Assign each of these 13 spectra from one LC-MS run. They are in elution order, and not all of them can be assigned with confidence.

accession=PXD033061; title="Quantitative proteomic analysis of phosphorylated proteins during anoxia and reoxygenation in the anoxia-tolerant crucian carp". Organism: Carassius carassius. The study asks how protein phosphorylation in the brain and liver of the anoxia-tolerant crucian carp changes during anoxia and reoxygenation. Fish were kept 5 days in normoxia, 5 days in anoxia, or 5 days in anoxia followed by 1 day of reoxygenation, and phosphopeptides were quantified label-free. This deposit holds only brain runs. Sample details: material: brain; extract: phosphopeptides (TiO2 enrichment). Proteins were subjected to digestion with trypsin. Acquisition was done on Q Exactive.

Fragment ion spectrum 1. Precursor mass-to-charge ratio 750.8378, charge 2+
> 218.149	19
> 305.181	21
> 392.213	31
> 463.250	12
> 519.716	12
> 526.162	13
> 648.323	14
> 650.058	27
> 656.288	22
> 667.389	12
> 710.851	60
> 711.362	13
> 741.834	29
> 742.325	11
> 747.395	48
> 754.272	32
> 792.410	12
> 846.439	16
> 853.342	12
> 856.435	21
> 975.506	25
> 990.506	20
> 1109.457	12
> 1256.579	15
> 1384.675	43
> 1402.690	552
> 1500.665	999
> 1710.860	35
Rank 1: S[+79.9663]RSDIDVNAASSAK [65%]; or SRS[+79.9663]DIDVNAASSAK [30%]
Same sequence; the site is what is uncertain.
Peak annotations (top candidate):
y2 218.149
y3 305.181
y4 392.213
y5 463.250
y7 648.323
y8 747.395
y10 975.506
b4 526.162
b6 754.272
b7 853.342
b9++ 519.716
b10 1109.457
b13-H3PO4 1256.579
precursor-H2O++ 741.834
precursor-NH3++ 742.325
precursor 1500.665

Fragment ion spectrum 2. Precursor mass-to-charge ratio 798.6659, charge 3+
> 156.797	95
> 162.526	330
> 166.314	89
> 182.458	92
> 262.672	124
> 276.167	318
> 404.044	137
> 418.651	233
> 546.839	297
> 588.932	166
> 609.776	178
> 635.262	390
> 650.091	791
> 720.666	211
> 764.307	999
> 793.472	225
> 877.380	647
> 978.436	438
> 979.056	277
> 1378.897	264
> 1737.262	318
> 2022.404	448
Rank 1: TDGVKESS[+79.9663]ESTNTTIEDEDTR [20%]; or TDGVKES[+79.9663]SESTNTTIEDEDTR [20%]; or TDGVKESSES[+79.9663]TNTTIEDEDTR [20%]; or T[+79.9663]DGVKESSESTNTTIEDEDTR [15%]
Same sequence; the site is what is uncertain.
Peak annotations (top candidate):
y2 276.167
y5 635.262
y6 764.307
y7 877.380
y8 978.436

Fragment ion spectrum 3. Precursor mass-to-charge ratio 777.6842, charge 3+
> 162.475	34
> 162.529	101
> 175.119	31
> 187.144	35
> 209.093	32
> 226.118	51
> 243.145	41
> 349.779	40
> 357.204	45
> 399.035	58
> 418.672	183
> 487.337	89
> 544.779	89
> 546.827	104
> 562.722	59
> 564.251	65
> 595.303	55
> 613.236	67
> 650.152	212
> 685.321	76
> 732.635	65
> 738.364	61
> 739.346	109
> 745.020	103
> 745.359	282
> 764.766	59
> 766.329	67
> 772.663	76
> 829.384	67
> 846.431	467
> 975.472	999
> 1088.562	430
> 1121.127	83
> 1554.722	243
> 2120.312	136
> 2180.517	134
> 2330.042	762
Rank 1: NKES[+79.9663]TESANTTIEDEDIKAR [30%]; or NKES[+79.9663]TESANTTIEDEDLKAR [30%]; or NKESTES[+79.9663]ANTTIEDEDIKAR [20%]; or NKEST[+79.9663]ESANTTIEDEDIKAR [10%]
Peak annotations (top candidate):
y1 175.119
y4 487.337
y7 846.431
y8 975.472
y9 1088.562
y9++ 544.779
y10++ 595.303
y13++ 738.364
b2 243.145
y6-H2O++ 357.204
b2-NH3 226.118
b8-H3PO4 829.384
b10-H2O++ 562.722
b11-H2O++ 613.236
precursor-H3PO4+++ 745.020

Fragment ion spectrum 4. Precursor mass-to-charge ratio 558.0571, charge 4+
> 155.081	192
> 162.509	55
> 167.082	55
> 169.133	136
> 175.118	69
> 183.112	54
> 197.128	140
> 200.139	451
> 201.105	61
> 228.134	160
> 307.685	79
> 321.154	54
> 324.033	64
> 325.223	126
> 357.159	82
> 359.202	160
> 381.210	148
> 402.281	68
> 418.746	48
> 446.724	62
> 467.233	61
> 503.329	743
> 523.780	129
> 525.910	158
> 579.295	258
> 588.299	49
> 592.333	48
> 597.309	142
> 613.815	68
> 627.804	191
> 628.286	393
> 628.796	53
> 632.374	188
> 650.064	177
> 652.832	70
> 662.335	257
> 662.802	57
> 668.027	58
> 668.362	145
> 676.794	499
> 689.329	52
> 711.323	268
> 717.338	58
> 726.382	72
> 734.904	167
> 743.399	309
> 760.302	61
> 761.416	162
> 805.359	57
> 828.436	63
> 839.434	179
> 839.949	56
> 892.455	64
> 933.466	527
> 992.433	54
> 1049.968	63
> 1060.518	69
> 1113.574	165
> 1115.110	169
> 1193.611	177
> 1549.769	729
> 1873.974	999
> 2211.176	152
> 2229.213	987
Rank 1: NLKPVKPMQFLGDEETVRK [99%]
Calculated mass: 2228.1987 Da
Matched intensity: 63%
Residues whose order the peaks leave open: N1-L2, P4-V5, P7-Q9, G12-D13, V17-K19
Peak annotations:
y3 402.281
y4 503.329
y5 632.374
y6 761.416
y6++ 381.210
y8 933.466
y8++ 467.233
y9++ 523.780
y10 1193.611
y10++ 597.309
y13 1549.769
y14++ 839.434
y16 1873.974
y17+++ 668.027
b2 228.134
b10++ 592.333
b13++ 734.904
y5-H2O++ 307.685
y6-H2O 743.399
y10-H2O++ 588.299
y11-NH3++ 652.832
b13-NH3++ 726.382
a2 200.139
precursor++ 1115.110
precursor 2229.213
int PV-CO 169.133
int PV 197.128
int KPV 325.223
int PMQ 357.159

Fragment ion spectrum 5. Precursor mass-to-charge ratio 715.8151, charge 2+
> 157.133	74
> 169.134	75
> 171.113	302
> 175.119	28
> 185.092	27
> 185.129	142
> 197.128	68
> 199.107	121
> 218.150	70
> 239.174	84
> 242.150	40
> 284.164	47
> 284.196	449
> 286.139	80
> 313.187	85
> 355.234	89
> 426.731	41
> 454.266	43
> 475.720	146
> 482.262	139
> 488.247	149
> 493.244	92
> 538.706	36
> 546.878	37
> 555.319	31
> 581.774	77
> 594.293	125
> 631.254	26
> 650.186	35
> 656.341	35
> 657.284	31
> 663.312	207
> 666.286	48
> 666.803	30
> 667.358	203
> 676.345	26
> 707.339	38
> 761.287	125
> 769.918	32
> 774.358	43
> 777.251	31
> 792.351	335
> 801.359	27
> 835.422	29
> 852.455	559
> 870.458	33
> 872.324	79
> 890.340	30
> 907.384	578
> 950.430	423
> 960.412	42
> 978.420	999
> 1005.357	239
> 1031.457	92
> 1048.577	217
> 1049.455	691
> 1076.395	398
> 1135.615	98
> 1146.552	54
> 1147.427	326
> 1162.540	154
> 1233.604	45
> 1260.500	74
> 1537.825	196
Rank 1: GILAADES[+79.9663]TGSMAK [95%]
Calculated mass: 1429.6160 Da
Matched intensity: 60%
Residues whose order the peaks leave open: G1-I2, D6-E7, G10-M12, A13-K14
Peak annotations:
y2 218.150
y5 493.244
y6 594.293
y7 761.287
y9 1005.357
y10 1076.395
y10++ 538.706
y11 1147.427
b2 171.113
b3 284.196
b4 355.234
y7-H3PO4 663.312
y8-H3PO4 792.351
y8-H2O 872.324
y9-H3PO4 907.384
y10-H3PO4 978.420
y11-H3PO4 1049.455
y12-H3PO4 1162.540
y12-H3PO4++ 581.774
int LA-CO 157.133
int LA 185.129

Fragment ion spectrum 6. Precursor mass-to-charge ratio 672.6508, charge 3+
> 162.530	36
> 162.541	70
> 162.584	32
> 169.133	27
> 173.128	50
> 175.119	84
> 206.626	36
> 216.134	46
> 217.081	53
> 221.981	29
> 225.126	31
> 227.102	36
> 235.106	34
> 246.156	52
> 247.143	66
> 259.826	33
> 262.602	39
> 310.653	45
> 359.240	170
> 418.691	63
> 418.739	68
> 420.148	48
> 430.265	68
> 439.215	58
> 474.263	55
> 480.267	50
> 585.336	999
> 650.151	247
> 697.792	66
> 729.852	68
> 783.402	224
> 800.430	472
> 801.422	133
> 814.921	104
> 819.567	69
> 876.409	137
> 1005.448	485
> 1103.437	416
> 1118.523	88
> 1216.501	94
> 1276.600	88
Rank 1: KVYSES[+79.9663]AEELQSPEALR [50%]; or KVYS[+79.9663]ESAEELQSPEALR [40%]
Same sequence; the site is what is uncertain.
Peak annotations (top candidate):
y1 175.119
y3 359.240
y5 585.336
y7 800.430
b9 1103.437
b10 1216.501
y7-NH3 783.402
b8-H3PO4 876.409
b9-H3PO4 1005.448
b10-H3PO4 1118.523
int SE 217.081
int PE 227.102

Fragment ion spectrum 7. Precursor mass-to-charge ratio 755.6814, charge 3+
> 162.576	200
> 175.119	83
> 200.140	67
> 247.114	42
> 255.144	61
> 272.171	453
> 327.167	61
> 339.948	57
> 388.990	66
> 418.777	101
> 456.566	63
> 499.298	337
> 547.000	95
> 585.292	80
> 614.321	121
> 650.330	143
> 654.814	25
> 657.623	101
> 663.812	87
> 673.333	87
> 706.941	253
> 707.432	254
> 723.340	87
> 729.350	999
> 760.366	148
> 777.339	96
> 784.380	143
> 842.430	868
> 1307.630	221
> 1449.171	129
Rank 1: NLHQSGFSLS[+79.9663]GSQIDDNIPR [40%]; or NLHQSGFS[+79.9663]LSGSQIDDNIPR [25%]; or NLHQSGFSLSGS[+79.9663]QIDDNIPR [15%]
Same sequence; the site is what is uncertain.
Protein: Dihydropyrimidinase-related protein 2 (LOC113109711, A0A6P6Q720)
Peak annotations (top candidate):
y1 175.119
y2 272.171
y4 499.298
y5 614.321
y6 729.350
y7 842.430
b7 784.380
y2-NH3 255.144
a2 200.140

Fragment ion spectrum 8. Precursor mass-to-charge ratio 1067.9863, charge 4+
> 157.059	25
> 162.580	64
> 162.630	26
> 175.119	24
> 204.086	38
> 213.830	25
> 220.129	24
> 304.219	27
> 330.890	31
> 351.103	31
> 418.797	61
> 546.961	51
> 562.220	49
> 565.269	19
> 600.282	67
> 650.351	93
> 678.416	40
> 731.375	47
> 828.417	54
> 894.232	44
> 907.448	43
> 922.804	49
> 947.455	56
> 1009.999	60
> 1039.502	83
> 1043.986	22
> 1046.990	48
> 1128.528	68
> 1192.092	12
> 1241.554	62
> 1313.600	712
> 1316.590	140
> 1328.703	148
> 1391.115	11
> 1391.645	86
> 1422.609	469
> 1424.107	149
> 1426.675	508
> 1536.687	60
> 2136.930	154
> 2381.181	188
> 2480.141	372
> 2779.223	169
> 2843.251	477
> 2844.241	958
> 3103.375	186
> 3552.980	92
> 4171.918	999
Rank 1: RRLS[+79.9663]DSSFVANLPNGYM[+15.9949]MDLQRPSSSSSSSSPASPATER [15%]; or RRLS[+79.9663]DSSFVANLPNGYMM[+15.9949]DLQRPSSSSSSSSPASPATER [15%]; or RRLSDSS[+79.9663]FVANLPNGYM[+15.9949]MDLQRPSSSSSSSSPASPATER [15%]; or RRLSDS[+79.9663]SFVANLPNGYM[+15.9949]MDLQRPSSSSSSSSPASPATER [10%]
Same sequence; the site is what is uncertain.
Peak annotations (top candidate):
y1 175.119
y7 731.375
y8 828.417
y20++ 1009.999
y25++ 1316.590
y27 2843.251
b9 1128.528
b10++ 600.282
b11 1313.600
b12 1426.675
b12-H3PO4 1328.703
y27 M+1 2844.241

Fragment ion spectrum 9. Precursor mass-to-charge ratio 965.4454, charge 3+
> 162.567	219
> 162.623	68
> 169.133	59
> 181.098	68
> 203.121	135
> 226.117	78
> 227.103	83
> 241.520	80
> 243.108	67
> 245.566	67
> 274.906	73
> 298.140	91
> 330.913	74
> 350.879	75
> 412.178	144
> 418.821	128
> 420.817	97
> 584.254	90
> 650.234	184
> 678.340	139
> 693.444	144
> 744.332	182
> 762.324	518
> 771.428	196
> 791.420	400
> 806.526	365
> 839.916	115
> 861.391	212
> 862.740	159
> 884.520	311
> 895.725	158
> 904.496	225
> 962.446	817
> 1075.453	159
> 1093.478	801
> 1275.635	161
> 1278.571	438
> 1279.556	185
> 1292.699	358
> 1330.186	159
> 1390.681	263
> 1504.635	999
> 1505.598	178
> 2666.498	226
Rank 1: RGIS[+79.9663]ALLLNQEDPEGQMTVEEEEAR [90%]
Calculated mass: 2893.3165 Da
Matched intensity: 66%
Protein: Sodium/calcium exchanger 2-like isoform X1 (LOC113058788, A0A6P6LH06)
Residues whose order the peaks leave open: R1-L6, N9-E11, P13-E14, G15-Q16, E20-R25
Peak annotations:
y6 762.324
y7 861.391
y8 962.446
y9 1093.478
y11 1278.571
y13 1504.635
b6 678.340
b7 791.420
b8 904.496
b11 1275.635
b12 1390.681
y9-H2O 1075.453
y13-NH3++ 744.332
b7-H3PO4 693.444
b8-H3PO4 806.526
b12-H3PO4 1292.699
int PE 227.103
int NQ 243.108
int PEGQ 412.178

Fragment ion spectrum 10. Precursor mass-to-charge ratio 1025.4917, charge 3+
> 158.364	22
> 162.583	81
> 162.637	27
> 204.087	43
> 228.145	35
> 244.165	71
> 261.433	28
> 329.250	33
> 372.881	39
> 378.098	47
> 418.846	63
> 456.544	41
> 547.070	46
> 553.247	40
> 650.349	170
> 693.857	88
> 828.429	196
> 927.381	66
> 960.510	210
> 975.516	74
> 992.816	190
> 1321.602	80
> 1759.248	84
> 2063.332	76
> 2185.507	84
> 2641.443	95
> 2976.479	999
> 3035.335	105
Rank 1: RAS[+79.9663]GQAFEVILS[+79.9663]PTAPDAKGEFPLSTPK [60%]
Peak annotations:
y2 244.165
y9 975.516
y13++ 693.857
y16++ 828.429
b2 228.145
b8 927.381
precursor-H3PO4+++ 992.816

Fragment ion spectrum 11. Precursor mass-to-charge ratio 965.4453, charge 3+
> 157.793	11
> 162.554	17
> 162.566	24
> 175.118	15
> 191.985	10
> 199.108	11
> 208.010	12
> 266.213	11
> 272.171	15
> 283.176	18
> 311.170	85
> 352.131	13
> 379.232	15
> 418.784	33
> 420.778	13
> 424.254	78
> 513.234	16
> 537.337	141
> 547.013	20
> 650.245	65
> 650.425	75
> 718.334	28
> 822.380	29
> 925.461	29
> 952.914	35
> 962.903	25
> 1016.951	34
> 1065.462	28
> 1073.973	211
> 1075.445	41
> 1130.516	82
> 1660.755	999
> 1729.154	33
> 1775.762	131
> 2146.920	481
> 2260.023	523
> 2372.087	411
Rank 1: GIS[+79.9663]ALLLNQEDPEGQMTVEEEEARR [90%]
Calculated mass: 2893.3165 Da
Matched intensity: 77%
Protein: Sodium/calcium exchanger 2-like isoform X1 (LOC113058788, A0A6P6LH06)
Residues whose order the peaks leave open: G1-L6, P12-R24
Peak annotations:
y1 175.118
y14 1660.755
y15 1775.762
y16++ 952.914
y17++ 1016.951
y18 2146.920
y18++ 1073.973
y19 2260.023
y19++ 1130.516
y14-NH3++ 822.380
y18-NH3++ 1065.462
b4-H3PO4 311.170
b5-H3PO4 424.254
b6-H3PO4 537.337
b7-H3PO4 650.425

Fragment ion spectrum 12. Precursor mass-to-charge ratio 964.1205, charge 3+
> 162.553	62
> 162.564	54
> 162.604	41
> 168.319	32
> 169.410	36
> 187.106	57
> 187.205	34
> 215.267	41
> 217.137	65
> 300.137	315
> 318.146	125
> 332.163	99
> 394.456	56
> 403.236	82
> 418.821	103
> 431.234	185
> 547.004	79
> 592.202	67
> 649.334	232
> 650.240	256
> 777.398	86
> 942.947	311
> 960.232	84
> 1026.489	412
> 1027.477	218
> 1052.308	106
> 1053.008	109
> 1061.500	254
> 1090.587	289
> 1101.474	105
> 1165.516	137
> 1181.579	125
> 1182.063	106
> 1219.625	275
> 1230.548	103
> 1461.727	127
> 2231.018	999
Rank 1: VSMILQS[+79.9663]PAFC[+57.0215]DELESLIQDQMKK [90%]
Calculated mass: 2889.3364 Da
Matched intensity: 47%
Residues whose order the peaks leave open: V1-S2, L5-S7, P8-D12, E13-L14, S16-I18, D20-K24
Peak annotations:
y5 649.334
y6 777.398
y9 1090.587
y10 1219.625
y12 1461.727
y17++ 1026.489
y20++ 1230.548
b2 187.106
b3 318.146
b4 431.234
y18-NH3++ 1101.474
y19-NH3++ 1165.516
y20-H3PO4++ 1181.579
b3-H2O 300.137
a4 403.236
int SMI 332.163

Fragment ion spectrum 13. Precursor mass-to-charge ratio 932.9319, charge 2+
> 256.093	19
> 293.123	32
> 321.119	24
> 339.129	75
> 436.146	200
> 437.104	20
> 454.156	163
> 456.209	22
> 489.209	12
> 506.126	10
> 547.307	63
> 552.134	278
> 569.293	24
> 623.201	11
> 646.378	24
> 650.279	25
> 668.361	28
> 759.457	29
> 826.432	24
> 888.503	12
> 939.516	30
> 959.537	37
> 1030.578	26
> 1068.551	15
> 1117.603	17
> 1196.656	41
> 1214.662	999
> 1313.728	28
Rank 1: [-17.0265]-QS[+79.9663]SADVPSAAELVSAIEK [60%]; or [-17.0265]-QSS[+79.9663]ADVPSAAELVSAIEK [40%]
Same sequence; the site is what is uncertain.
Protein: non-specific serine/threonine protein kinase (LOC113109162, A0A6P6Q539)
Peak annotations (top candidate):
y5 547.307
y6 646.378
y7 759.457
y8 888.503
y9 959.537
y10 1030.578
y11 1117.603
y12 1214.662
y13 1313.728
b4 437.104
b5 552.134
y12-H2O 1196.656
b4-H3PO4 339.129
b5-H3PO4 454.156
b7-H3PO4 650.279
int PSAAE 456.209
int PSAAEL 569.293